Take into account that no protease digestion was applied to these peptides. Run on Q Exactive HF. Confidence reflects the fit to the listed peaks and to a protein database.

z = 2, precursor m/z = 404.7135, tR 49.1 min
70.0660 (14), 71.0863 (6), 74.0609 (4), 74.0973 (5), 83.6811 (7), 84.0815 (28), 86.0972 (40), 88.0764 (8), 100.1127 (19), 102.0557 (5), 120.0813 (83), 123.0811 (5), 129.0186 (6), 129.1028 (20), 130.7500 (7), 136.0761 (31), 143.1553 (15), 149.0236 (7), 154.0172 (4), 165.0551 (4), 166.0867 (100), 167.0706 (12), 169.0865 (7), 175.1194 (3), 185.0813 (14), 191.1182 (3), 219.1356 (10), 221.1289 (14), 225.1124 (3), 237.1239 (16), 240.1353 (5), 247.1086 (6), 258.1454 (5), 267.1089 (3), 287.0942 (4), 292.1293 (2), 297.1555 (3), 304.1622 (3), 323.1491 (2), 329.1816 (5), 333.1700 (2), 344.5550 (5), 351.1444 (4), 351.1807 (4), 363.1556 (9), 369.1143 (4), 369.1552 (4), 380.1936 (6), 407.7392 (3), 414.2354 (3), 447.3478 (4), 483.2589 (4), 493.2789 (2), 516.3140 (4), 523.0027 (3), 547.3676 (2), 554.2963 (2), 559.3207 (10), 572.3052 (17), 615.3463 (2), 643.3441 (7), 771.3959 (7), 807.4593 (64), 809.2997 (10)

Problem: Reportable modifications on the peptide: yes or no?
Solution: None to report.

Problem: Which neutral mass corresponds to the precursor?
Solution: Using (m/z − 1.00728) × 2, the mass is 807.412 Da.

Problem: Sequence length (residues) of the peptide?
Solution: 8 residues long.

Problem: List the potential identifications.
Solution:
  KEGVSAAF [99%]

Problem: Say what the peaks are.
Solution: K-NH3 immonium (84.0815), E immonium (102.0557), F immonium (120.0813), y1 (166.0867), y2 (237.1239), b2-H2O (240.1353), b2 (258.1454), b3-H2O (297.1555), internal VSAA (329.1816), b4 (414.2354), b5-H2O (483.2589), b6-H2O (554.2963), b6 (572.3052), a7 (615.3463), b7 (643.3441)

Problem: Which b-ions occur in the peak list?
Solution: b2, b4, b6 and b7.

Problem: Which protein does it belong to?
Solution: eIF5-mimic protein 2 (BZW1, Q7L1Q6), residues 178 to 185.